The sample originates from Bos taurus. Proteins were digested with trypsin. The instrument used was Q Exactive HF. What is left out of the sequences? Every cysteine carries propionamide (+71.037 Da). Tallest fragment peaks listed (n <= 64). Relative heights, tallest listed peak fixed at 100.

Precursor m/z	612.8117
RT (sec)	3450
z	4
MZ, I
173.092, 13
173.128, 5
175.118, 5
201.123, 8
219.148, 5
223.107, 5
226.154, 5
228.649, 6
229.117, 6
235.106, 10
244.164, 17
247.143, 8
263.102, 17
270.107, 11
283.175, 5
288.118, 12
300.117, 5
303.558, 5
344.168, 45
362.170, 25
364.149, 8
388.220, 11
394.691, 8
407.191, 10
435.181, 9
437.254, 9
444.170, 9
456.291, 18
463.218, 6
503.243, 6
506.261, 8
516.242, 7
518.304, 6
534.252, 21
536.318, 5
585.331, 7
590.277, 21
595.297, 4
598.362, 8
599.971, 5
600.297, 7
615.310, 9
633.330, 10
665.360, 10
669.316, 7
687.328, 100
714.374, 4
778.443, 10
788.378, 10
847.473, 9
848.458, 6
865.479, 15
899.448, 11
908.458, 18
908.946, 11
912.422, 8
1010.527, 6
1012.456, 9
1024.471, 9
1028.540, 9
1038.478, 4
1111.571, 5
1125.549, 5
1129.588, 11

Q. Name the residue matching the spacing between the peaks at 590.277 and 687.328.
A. The interval measures 97.051 and matches proline (P), residue mass 97.053.

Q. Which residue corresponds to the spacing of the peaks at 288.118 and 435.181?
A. The match is phenylalanine (F): gap 147.063, residue mass 147.068.

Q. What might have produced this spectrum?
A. ATDFVVPGPGKVEISYTPSDGSPK
Confidence: secure

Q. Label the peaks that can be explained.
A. 244.164 [y2]; 388.220 [y4]; 503.243 [y5]; 590.277 [y6]; 687.328 [y7]; 344.168 [y7^2+]; 788.378 [y8]; 394.691 [y8^2+]; 1038.478 [y10]; 908.458 [y18^2+]; 173.092 [b2]; 288.118 [b3]; 435.181 [b4]; 534.252 [b5]; 633.330 [b6]; 226.154 [y2-H2O]; 669.316 [y7-H2O]; 899.448 [y18-H2O^2+]; 270.107 [b3-H2O]; 516.242 [b5-H2O]; 615.310 [b6-H2O]; 407.191 [a4]; 506.261 [a5]; 173.128 [IS-CO internal]; 201.123 [IS internal]; 219.148 [FV-CO internal]; 229.117 [VE internal]; 235.106 [DF-CO internal]; 247.143 [FV internal]; 263.102 [DF internal]; 283.175 [PGK internal]; 300.117 [PSD internal]; 362.170 [DFV internal]; 364.149 [TDF internal]; 444.170 [PSDGS internal]; 463.218 [TDFV internal]; 536.318 [PGPGKV internal]

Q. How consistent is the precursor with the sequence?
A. theoretical_mz=612.8128; error=-1.8 ppm.

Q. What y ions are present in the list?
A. y2, y4, y5, y6, y7, y8, y10 and y18.

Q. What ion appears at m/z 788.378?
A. Ion y8 is the peak at m/z 788.378: the last 8 residues (TPSDGSPK), charge 1+.

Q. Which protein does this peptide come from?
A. Isocitrate dehydrogenase [NADP] cytoplasmic (IDH1, Q9XSG3), residues 141 to 164.